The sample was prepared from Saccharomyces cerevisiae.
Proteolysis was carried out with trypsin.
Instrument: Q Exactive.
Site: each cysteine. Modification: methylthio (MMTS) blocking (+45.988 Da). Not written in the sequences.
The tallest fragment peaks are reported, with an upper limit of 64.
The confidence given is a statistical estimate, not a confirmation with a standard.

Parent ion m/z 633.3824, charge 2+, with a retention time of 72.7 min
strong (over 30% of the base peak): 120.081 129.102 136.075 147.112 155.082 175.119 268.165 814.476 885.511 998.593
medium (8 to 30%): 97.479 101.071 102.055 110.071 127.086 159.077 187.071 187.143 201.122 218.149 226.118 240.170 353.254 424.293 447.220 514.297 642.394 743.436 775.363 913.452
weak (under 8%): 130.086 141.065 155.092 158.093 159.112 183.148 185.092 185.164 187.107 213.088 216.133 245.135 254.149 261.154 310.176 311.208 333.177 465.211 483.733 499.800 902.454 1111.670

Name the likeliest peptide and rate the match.
GPILAATKPLER
Match confidence: confident

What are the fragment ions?
885.51 y8, 814.48 y7, 155.08 b2, 998.59 y9, 268.17 b3, 175.12 y1, 240.17 a3, 514.30 y4, 743.44 y6, 642.39 y5, 127.09 a2, 102.06 imm(E), 1111.67 y10, 499.80 y9++, 158.09 y1-NH3